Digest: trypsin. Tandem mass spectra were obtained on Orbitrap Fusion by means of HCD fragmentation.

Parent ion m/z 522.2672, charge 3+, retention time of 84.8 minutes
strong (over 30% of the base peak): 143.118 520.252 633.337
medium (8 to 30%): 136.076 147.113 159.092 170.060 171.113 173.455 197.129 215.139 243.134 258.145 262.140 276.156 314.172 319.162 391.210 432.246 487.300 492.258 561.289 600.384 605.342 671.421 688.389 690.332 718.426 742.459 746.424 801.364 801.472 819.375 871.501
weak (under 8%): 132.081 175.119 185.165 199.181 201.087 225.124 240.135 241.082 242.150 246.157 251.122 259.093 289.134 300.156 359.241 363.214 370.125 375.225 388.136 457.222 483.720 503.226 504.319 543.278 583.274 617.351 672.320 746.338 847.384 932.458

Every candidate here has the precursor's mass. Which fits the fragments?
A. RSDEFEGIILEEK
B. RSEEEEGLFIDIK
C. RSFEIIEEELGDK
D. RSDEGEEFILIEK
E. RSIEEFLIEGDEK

Answer: C
How many b and y ions match? 3 for A, 2 for B, 12 for C, 2 for D and 3 for E.

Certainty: 99%
Matched peaks: b4 at 520.252, b5 at 633.337, int(LG-28) at 143.118, y7 at 819.375, y3 at 319.162, int(EI-28) at 215.139, a5 at 605.342, y1 at 147.113, y4 at 432.246, y6 at 690.332, a4 at 492.258, int(LG) at 171.113, int(EI) at 243.134, y7-18 at 801.364, b6 at 746.424, b3 at 391.210, y5 at 561.289, a6 at 718.426, y2 at 262.140, int(EE-18) at 241.082, y8 at 932.458, int(EE) at 259.093, int(EEE-18) at 370.125, int(EEE) at 388.136, b4-17 at 503.226, int(ELG) at 300.156, y5-18 at 543.278, int(EI-18) at 225.124, y6-18 at 672.320, a3 at 363.214